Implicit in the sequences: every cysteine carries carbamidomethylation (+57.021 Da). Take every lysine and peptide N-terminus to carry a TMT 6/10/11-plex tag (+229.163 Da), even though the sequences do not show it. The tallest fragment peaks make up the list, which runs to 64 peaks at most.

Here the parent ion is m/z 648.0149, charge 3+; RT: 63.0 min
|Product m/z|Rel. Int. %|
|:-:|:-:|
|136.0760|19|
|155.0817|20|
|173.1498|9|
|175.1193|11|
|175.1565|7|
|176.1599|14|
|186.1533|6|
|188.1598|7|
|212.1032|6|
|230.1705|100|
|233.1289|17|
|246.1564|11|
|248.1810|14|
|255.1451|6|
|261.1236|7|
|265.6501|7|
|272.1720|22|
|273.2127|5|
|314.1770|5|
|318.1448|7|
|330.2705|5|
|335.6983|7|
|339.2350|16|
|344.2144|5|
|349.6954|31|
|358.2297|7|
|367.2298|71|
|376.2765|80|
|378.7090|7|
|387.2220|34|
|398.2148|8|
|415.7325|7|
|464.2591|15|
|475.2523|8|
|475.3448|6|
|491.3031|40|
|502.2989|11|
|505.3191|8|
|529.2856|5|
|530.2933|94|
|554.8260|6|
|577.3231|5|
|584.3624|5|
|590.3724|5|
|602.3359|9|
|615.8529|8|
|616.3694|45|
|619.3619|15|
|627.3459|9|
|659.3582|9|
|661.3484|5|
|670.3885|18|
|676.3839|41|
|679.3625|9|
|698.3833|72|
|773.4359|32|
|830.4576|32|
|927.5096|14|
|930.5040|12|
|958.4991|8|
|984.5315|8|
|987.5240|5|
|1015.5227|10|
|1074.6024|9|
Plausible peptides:
  HYPAPYGPGPGQDK (confidence 99%)
Modifications: only the fixed ones | Chemical formula: C84[13C]8H134N20[15N]2O24 | Calculated mass: 1941.0150 Da | Precursor mass error: +4.0 ppm | Bonds covered: 12 of 13 | Taxon: Mus musculus | Stretches of unproven order: P5-Y6
Peak labels: 230.1705: intact tag, 530.2933: b2, 376.2765: y1, 698.3833: b4, 367.2298: b1, 676.3839: y4, 491.3031: y2, 387.2220: y5(2+), 830.4576: y6, 773.4359: y5, 349.6954: b4(2+), 155.0817: int GP, 136.0760: imm Y, 670.3885: a4, 233.1289: int YP-CO, 339.2350: a1, 619.3619: y3, 464.2591: y7(2+), 927.5096: y7, 930.5040: a6, 246.1564: y2(2+), 502.2989: a2, 1015.5227: b7, 627.3459: b3, 602.3359: y3-NH3, 659.3582: y4-NH3, 958.4991: b6, 984.5315: y8, 261.1236: int YP, 318.1448: int PYG, 415.7325: y6(2+), 378.7090: y5-NH3(2+), 265.6501: b2(2+), 212.1032: int GPG, 987.5240: a7, 314.1770: b3(2+)

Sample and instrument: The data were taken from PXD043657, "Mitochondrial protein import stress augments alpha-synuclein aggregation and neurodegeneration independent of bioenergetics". The sample was obtained from Mus musculus. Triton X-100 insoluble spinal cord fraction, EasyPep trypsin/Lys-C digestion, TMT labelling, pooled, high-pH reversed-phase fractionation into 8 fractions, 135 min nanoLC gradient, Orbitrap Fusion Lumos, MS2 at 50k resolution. Conditions of this sample: material: spinal cord, Triton X-100 insoluble fraction; extract: 0.5% Triton X-100 insoluble fraction. Digest: trypsin. Which instrument? Orbitrap Fusion Lumos.